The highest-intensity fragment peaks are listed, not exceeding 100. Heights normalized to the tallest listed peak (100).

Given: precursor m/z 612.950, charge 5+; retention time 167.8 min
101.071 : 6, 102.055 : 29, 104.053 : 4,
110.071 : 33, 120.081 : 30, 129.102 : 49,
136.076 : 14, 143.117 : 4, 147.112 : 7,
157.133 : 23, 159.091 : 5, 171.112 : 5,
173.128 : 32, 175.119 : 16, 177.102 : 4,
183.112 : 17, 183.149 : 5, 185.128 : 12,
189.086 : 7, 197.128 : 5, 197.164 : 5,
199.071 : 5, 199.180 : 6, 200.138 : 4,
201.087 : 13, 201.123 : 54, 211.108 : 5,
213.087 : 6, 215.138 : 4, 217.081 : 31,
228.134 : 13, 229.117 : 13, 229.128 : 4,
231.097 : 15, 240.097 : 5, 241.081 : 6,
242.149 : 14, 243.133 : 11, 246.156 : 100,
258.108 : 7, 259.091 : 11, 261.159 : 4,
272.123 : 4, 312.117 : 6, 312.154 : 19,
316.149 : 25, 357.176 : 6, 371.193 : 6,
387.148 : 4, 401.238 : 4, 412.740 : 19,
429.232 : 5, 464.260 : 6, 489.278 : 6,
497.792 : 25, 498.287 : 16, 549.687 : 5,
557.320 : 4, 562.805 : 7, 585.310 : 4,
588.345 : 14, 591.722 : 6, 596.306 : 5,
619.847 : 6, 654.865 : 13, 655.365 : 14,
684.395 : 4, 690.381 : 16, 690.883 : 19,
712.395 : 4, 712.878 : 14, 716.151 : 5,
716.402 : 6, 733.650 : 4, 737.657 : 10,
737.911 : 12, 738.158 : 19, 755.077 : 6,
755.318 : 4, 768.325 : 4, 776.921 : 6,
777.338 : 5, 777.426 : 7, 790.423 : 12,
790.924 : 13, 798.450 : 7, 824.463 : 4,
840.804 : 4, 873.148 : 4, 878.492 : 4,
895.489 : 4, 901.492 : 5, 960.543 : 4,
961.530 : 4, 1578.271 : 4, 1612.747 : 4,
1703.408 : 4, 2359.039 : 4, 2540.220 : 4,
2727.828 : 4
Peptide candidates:
- ISEVLQKLQNEILKDLSDGIHVVKDAR: very likely, 90%
Mods: none
Elemental formula: C134H230N38O43
Share of listed intensity explained: 42%
Observed mass: 3059.714 Da
Peaks accounted for: {"y1": 175.119, "y2": 246.156, "y4": 489.278, "y5": 588.345, "y7++": 412.740, "y9++": 497.792, "y12++": 655.365, "y13++": 712.878, "y14++": 776.921, "y20+++": 755.077, "b2": 201.123, "b4": 429.232, "y2-NH3": 229.128, "b2-H2O": 183.112, "b3-H2O": 312.154, "a2": 173.128, "a4": 401.238, "int. SEV": 316.149, "int. NEI": 357.176, "imm Q": 101.071, "imm E": 102.055, "imm H": 110.071, "y14++ isotope": 777.426}

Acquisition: The biological material was derived from Homo sapiens. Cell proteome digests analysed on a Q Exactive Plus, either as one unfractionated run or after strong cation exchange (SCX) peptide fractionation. Enzyme used for proteolysis: trypsin. Dissociation method: HCD.